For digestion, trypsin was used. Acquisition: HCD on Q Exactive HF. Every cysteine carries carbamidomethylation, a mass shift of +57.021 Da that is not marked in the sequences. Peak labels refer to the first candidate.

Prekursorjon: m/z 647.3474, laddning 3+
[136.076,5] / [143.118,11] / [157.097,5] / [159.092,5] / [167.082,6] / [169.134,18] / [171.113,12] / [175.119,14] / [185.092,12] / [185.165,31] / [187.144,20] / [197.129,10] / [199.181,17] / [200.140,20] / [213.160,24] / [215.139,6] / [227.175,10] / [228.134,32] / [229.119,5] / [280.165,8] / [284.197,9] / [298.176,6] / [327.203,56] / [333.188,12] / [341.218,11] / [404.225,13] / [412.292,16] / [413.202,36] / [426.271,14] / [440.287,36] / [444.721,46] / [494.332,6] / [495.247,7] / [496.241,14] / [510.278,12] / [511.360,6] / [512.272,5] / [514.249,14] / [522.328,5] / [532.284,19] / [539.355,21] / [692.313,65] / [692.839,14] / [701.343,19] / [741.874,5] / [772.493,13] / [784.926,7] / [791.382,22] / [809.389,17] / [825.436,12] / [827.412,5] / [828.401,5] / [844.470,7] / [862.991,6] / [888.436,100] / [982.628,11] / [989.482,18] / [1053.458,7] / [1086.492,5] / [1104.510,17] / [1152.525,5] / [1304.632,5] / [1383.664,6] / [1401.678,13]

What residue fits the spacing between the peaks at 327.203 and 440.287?
The gap equals 113.084 and corresponds to leucine or isoleucine (L/I), which has a residue mass of 113.084.

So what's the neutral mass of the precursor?
By the relation M = (m/z − 1.00728) × 3, M is 1939.020 Da.

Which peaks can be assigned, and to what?
888.436 [y8] | 692.313 [y6] | 327.203 [b3] | 444.721 [y8 2+] | 440.287 [b4] | 413.202 [internal PSLD] | 228.134 [internal LN] | 185.165 [a2] | 213.160 [b2] | 791.382 [y7] | 539.355 [b5] | 200.140 [internal LN-CO] | 532.284 [y5] | 701.343 [y13 2+] | 169.134 [internal VP-CO] | 989.482 [y9] | 1104.510 [y10] | 412.292 [a4] | 175.119 [y1] | 514.249 [internal PSLDT] | 404.225 [y4] | 1401.678 [y13] | 185.092 [internal PS] | 333.188 [y3] | 341.218 [internal LNI] | 197.129 [internal VP] | 280.165 [internal PSL-H2O] | 495.247 [y9 2+] | 511.360 [a5] | 298.176 [internal PSL] | 1383.664 [y13-H2O] | 167.082 [internal PS-H2O] | 1304.632 [y12] | 522.328 [b5-NH3] | 741.874 [y14-H2O 2+] | 157.097 [internal PS-CO] | 1086.492 [y10-H2O] | 229.119 [internal LD]

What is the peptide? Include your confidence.
VLNIVPSLDTPVCQASAR
Match confidence: firm
Alternative assignments: none found